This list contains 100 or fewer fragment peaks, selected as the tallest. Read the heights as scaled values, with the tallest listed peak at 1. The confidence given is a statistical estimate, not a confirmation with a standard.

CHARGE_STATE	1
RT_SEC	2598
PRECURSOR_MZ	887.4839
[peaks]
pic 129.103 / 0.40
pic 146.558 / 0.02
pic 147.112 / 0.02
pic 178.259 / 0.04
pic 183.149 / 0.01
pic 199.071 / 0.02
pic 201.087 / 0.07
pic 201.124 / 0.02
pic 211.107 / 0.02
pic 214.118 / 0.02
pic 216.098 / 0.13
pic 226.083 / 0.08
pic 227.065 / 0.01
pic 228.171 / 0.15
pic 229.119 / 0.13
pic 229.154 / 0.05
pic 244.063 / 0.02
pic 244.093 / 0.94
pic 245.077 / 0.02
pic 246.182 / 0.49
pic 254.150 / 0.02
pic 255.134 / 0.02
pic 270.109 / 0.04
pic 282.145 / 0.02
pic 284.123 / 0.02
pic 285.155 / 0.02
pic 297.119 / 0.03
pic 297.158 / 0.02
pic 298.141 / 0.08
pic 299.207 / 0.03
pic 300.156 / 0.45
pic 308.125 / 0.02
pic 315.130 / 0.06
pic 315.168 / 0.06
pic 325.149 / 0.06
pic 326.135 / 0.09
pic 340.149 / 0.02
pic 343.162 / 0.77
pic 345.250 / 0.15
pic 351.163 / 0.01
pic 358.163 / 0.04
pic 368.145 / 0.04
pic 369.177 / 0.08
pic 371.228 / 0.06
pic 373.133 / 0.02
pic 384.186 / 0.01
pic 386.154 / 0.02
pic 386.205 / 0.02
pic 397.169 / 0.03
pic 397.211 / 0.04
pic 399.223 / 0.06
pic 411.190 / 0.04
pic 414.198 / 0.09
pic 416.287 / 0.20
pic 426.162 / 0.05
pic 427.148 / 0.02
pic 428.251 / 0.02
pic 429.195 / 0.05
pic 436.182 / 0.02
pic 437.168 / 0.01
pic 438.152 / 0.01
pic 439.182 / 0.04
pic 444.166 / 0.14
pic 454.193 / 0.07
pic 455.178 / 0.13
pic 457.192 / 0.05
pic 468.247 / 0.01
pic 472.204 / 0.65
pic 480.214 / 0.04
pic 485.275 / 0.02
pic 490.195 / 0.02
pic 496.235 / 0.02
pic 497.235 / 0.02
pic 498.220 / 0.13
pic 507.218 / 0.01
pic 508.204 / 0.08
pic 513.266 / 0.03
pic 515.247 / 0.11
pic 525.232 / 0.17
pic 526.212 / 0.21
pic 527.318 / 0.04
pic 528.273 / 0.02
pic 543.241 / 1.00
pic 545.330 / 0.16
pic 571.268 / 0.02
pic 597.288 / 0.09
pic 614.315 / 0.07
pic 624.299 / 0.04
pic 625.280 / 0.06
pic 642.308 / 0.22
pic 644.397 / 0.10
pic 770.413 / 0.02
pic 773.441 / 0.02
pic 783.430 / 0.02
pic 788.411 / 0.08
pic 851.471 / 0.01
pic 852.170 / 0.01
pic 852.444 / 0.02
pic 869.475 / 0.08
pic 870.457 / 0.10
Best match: NEVEAVKV (prob. 99%)
Chemical formula: C38H66N10O14; Precursor mass error: +0.7 ppm; Matched intensity: 73%; Bond coverage: 6 of 7; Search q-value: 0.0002; From protein: Protein disulfide-isomerase (P4HB, P07237); Residues: 430-437; Taxon: Homo sapiens
Fragment annotation:
543.24	b(5)
244.09	b(2)
343.16	b(3)
472.20	b(4)
246.18	y(2)
300.16	int(VEA)
642.31	b(6)
526.21	b(5)-NH3
416.29	y(4)
525.23	b(5)-H2O
545.33	y(5)
228.17	y(2)-H2O
345.25	y(3)
216.10	a(2)
455.18	b(4)-NH3
229.12	int(EV)
515.25	a(5)
870.46	prec-NH3
644.40	y(6)
869.48	prec-H2O
454.19	b(4)-H2O
614.32	a(6)
201.09	int(EA)
315.17	a(3)
625.28	b(6)-NH3
399.22	int(VEAV)
429.20	int(EVEA)
358.16	int(EVE)
527.32	y(5)-H2O
624.30	b(6)-H2O
299.21	int(AVK)
340.15	int(EVE-H2O)
282.15	int(VEA-H2O)
211.11	int(EV-H2O)
201.12	int(EV-CO)
428.25	int(EAVK)
773.44	y(7)

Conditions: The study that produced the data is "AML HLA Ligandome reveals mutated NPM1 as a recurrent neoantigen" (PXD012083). This one is from Homo sapiens. Experimental condition: clinical group: acute myeloid leukemia; extract: HLA-bound peptides (immunoprecipitation). Digestion protocol: none (no protease). Fragmentation | HCD.